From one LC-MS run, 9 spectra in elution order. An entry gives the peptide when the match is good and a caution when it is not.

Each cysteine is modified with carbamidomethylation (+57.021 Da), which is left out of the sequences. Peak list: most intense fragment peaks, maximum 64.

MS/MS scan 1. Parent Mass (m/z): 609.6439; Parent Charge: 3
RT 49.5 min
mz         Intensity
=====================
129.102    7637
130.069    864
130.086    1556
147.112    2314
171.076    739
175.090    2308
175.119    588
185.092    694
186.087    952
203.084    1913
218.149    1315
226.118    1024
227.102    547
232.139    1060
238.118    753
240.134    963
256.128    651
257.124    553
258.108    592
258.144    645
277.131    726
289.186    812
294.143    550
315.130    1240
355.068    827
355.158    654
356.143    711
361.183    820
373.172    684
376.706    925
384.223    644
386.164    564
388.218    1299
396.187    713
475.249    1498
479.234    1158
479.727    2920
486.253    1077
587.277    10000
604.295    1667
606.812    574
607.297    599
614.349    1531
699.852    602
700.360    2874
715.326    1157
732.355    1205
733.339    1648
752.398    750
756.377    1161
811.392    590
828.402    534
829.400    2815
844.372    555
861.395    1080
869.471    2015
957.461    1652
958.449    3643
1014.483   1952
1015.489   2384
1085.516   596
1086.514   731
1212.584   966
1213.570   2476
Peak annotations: 129.102: y1-H2O; 130.086: y1-NH3; 147.112: y1; 185.092: internal PS; 218.149: y2; 226.118: internal PQ; 238.118: internal PSA-H2O; 240.134: b2-H2O; 256.128: internal PSA; 258.108: internal QQ[Deamidated]; 258.144: b2; 289.186: y3; 355.158: b3-H2O; 356.143: b3-NH3; 373.172: b3; 384.223: internal KPSA; 475.249: y5; 479.727: y9^2; 486.253: b4; 604.295: y6; 614.349: b5; 715.326: y7-H2O; 733.339: y7; 844.372: y8-NH3; 861.395: y8; 869.471: b8; 958.449: y9; 1213.570: y12
What it could be:
* KEDLKPSAPQQ[Deamidated]EGEAAK (likely, 65%)
* KEDLKPSAPQ[Deamidated]QEGEAAK (long shot, 35%)
These differ only in where the modification sits.

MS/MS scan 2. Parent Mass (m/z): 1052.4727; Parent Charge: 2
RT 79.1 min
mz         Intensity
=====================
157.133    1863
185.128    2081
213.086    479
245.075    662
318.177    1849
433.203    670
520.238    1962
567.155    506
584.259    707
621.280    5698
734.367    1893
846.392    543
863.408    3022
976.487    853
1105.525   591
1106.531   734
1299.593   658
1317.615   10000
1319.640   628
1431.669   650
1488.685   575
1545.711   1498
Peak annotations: 157.133: a2; 185.128: b2; 213.086: internal PD; 245.075: internal ED; 318.177: y3; 433.203: y4; 520.238: y5; 584.259: internal PDEIE; 621.280: y6; 734.367: y7; 846.392: y8-NH3; 863.408: y8; 976.487: y9; 1105.525: y10; 1106.531: y10 13C; 1299.593: y12-H2O; 1317.615: y12; 1431.669: y13; 1488.685: y14; 1545.711: y15
What it could be:
* AIEDEGGNPDEIEITSDGNK at M+1 (near certain, 99%)

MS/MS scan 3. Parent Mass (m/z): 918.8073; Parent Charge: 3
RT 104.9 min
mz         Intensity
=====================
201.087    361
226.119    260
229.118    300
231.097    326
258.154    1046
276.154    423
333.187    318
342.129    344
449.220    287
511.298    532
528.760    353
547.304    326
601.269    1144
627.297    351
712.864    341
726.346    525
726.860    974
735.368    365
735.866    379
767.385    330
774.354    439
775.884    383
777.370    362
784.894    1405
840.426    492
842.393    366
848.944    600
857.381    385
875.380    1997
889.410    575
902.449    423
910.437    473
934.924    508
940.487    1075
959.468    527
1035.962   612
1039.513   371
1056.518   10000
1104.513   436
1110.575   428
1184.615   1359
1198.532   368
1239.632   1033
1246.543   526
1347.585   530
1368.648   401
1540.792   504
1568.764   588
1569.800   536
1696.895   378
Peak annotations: 229.118: internal VE; 231.097: internal ET; 258.154: b2; 276.154: y2; 511.298: b5; 528.760: y10^2; 547.304: y5; 627.297: internal PEEGTL; 726.346: b14-H2O^2; 726.860: b14-NH3^2; 735.368: b14^2; 735.866: b14^2 13C; 775.884: b15-H2O^2; 784.894: b15^2; 840.426: b16-NH3^2; 848.944: b16^2; 902.449: y8; 940.487: b9; 959.468: y9; 1039.513: y10-NH3; 1056.518: y10; 1110.575: b11; 1184.615: y11; 1239.632: b12; 1368.648: b13; 1540.792: a15; 1568.764: b15; 1696.895: b16
What it could be:
* RTPGVGKEDAVEETVKPGPEEGTLEK at M+2 (near certain, 99%)

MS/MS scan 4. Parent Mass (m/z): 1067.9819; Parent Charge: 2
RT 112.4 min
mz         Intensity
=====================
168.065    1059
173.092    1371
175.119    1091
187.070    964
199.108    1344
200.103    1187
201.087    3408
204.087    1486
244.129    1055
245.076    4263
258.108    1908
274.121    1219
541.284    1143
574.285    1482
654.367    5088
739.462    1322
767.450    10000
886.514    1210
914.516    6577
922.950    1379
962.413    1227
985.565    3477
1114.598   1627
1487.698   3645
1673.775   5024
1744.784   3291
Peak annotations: 173.092: internal AE-CO; 187.070: internal GE; 200.103: internal AGA; 201.087: internal AE; 245.076: y2-H2O; 258.108: internal GEA; 541.284: b5; 654.367: b6; 767.450: b7; 914.516: b8; 985.565: b9; 1114.598: b10; 1487.698: b13; 1673.775: b15; 1744.784: b16
What it could be:
* ARQNALLFAEEEDGEAGAED (very likely, 90%)

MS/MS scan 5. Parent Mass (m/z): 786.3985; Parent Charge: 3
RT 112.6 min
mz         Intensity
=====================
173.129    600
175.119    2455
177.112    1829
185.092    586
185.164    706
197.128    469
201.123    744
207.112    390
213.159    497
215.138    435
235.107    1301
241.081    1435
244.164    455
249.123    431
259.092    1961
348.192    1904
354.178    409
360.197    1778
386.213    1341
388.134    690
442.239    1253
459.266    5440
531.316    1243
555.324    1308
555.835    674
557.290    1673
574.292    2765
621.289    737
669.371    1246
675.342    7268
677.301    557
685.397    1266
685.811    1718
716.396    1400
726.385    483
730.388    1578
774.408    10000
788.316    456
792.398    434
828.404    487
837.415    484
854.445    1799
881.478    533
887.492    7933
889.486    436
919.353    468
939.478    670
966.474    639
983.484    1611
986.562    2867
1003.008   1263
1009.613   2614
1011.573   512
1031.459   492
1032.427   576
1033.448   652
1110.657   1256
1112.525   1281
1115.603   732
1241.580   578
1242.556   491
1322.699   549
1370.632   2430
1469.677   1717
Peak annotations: 173.129: internal VT-CO; 175.119: y1; 185.164: internal VI-CO; 201.123: internal VT; 213.159: internal VI; 241.081: internal EE-H2O; 259.092: internal EE; 354.178: b4-NH3; 360.197: y3; 388.134: internal EEE; 442.239: b5; 459.266: y4; 555.324: b6; 574.292: y5; 621.289: b12^2; 669.371: b7; 675.342: y6; 677.301: b13-NH3^2; 685.811: b13^2; 726.385: b8; 774.408: y7; 837.415: b9-NH3; 854.445: b9; 887.492: y8; 983.484: b10; 986.562: y9; 1112.525: b11; 1115.603: y10; 1241.580: b12; 1469.677: b14
What it could be:
* KGQGALNGQEEEEVIVTDVGQR at M+1 (near certain, 99%)

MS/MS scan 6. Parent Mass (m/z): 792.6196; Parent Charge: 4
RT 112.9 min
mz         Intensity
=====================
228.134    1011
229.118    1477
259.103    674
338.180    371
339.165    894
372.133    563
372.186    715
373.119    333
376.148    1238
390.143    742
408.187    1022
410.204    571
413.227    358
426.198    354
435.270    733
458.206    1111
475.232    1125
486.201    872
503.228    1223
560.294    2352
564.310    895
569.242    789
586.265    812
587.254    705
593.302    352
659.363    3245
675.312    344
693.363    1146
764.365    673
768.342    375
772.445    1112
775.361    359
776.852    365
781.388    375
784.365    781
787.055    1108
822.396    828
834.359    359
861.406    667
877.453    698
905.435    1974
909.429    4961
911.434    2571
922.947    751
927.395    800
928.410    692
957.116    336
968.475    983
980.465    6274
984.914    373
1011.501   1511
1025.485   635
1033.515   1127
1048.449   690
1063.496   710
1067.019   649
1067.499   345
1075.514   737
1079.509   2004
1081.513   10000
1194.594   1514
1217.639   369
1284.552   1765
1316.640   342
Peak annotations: 229.118: b2; 413.227: y3; 560.294: y4; 659.363: y5; 772.445: y6; 980.465: y26^3; 1316.640: y11
What it could be:
* DLAPPSEPSESFQEHTVDGEN[Deamidated]QIVFTHR (long shot, 25%)
* DLAPPSEPSESFQEHTVDGENQ[Deamidated]IVFTHR (long shot, 20%)
* DLAPPSEPSESFQ[Deamidated]EHTVDGENQIVFTHR (long shot, 5%)
These differ only in where the modification sits.

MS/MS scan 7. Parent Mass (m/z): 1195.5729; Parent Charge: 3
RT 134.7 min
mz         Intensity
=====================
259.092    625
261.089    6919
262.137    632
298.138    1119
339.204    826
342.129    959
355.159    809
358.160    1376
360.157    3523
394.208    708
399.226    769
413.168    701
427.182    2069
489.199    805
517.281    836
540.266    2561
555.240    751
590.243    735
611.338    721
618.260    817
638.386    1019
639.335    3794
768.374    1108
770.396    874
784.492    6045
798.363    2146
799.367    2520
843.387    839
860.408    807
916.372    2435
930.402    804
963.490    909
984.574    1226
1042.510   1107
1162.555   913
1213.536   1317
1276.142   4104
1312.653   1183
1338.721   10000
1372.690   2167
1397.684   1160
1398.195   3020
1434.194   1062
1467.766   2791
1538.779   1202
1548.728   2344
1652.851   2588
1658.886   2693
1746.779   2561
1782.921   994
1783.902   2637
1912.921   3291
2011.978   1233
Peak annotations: 259.092: internal EE; 261.089: b2; 298.138: internal PAE; 355.159: internal EPQ; 358.160: internal EVE; 360.157: b3; 427.182: internal PAEE; 489.199: b4; 540.266: internal PAEEL; 555.240: internal PQEAE; 638.386: internal PAKELV; 639.335: internal PAEELV; 784.492: y7; 916.372: b9-H2O; 984.574: y9; 1276.142: y23^2; 1338.721: y12; 1397.684: y26^2; 1398.195: y26^2 13C; 1467.766: y13; 1538.779: y14; 1548.728: b29^2; 1652.851: y15; 1783.902: y16; 1912.921: y17; 2011.978: y18
What it could be:
* MEVEETAGSVPAEELVEMNAEPQEAEPAKELVK at M+1 (very likely, 90%)

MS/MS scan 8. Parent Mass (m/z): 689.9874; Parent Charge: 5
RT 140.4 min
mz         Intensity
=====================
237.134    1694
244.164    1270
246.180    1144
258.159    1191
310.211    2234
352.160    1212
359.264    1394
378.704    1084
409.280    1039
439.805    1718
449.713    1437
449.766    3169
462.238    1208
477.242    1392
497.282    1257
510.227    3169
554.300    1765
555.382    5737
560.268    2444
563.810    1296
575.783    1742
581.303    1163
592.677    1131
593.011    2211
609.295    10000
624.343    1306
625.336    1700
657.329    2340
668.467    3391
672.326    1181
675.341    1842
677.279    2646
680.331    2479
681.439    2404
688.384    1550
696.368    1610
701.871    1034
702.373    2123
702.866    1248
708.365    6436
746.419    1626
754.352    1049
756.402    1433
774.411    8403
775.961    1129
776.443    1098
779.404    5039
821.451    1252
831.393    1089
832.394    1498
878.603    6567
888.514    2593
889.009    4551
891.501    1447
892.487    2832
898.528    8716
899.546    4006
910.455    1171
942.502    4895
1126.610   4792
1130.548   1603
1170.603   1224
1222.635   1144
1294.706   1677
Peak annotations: 237.134: b2; 246.180: y2; 310.211: internal LPV; 352.160: b3; 359.264: y3; 409.280: internal PVLV; 439.805: y8^2; 510.227: b5; 555.382: y5; 581.303: a6; 593.011: y16^3; 609.295: b6; 624.343: internal PVKNQG; 668.467: y6; 701.871: b14^2; 708.365: b7; 775.961: y14^2; 779.404: b8; 878.603: y8; 889.009: y16^2
What it could be:
* VHDSAVVAPVKNQGPVAPESVKN[Deamidated]QDPILPVLVK (toss-up, 55%)
* VHDSAVVAPVKNQGPVAPESVKNQ[Deamidated]DPILPVLVK (long shot, 25%)
These differ only in where the modification sits.

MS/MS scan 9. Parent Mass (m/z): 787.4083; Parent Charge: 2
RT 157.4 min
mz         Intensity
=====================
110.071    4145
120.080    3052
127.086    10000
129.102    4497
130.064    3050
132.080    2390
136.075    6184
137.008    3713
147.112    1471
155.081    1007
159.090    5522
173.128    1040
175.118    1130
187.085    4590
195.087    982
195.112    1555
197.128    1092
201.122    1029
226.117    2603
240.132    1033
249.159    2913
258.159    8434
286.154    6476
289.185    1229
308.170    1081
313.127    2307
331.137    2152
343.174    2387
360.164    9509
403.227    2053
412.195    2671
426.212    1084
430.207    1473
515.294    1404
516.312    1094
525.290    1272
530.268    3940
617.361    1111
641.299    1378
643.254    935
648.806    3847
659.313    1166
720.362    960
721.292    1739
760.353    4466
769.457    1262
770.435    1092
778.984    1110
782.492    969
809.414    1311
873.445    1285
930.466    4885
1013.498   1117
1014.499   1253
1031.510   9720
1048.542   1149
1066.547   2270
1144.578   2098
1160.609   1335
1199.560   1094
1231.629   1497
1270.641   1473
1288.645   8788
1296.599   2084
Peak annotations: 110.071: Imm-H; 120.080: Imm-F; 159.090: Imm-W; 173.128: internal SI-CO; 195.087: internal HG; 201.122: internal SI; 258.159: a2; 286.154: b2; 308.170: internal GLH; 313.127: internal WGS-H2O; 331.137: internal WGS; 343.174: b3; 360.164: y3; 412.195: b4-H2O; 430.207: b4; 530.268: y5; 641.299: y6-H2O; 659.313: y6; 760.353: y7; 873.445: y8; 930.466: y9; 1013.498: y10-H2O; 1014.499: y10-H2O 13C; 1031.510: y10; 1144.578: y11; 1231.629: y12; 1270.641: y13-H2O; 1288.645: y13
What it could be:
* VWGSITGLTEGLHGF (near certain, 99%)

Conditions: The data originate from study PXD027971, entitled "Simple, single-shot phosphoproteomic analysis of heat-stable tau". Species listed for the study: Macaca mulatta and Rattus norvegicus. The sample: material: dorsolateral prefrontal cortex; time: 25.3 years of age; age group: aged; extract: heat-stable fraction, total lysate (unenriched). Protein digestion was performed with trypsin. Instrument used: Q Exactive.